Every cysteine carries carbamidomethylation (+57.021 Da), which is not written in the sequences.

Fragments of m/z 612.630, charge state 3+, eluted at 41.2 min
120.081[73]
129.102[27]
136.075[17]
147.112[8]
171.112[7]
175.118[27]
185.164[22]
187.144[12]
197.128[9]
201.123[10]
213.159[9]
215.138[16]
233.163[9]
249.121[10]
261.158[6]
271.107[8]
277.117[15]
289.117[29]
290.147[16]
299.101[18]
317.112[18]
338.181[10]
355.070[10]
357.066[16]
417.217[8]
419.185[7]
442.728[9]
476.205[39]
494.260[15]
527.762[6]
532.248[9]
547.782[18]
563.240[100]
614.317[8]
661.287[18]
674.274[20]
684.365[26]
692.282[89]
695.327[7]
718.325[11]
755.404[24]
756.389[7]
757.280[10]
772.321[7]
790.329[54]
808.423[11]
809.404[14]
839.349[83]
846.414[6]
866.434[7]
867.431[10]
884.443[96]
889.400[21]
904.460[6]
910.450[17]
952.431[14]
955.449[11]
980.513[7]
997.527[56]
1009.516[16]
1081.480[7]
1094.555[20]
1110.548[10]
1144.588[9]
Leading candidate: KLNEQAAELFESGEDR, 99%
Chemical formula: C77H122N22O30; Calculated mass: 1834.8697 Da; Explained intensity: 57%; Bond coverage: 10 of 15; Source protein: Ubiquitin carboxyl-terminal hydrolase 25 (USP25, Q9UHP3); Position in protein: 934-949
Fragment matches: 120.08 (Imm-F), 175.12 (y1), 233.16 (int(LF-CO)), 249.12 (int(FE-CO)), 261.16 (int(LF)), 277.12 (int(FE)), 290.15 (y2), 419.19 (y3), 442.73 (b8^2+), 476.21 (y4), 563.24 (y5), 674.27 (y6-H2O), 684.37 (b6), 692.28 (y6), 755.40 (b7), 839.35 (y7), 866.43 (b8-H2O), 884.44 (b8), 952.43 (y8), 980.51 (b9-NH3), 997.53 (b9), 1081.48 (y9), 1144.59 (b10)

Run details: The sample was sourced from Homo sapiens. Tandem mass spectra were obtained by HCD.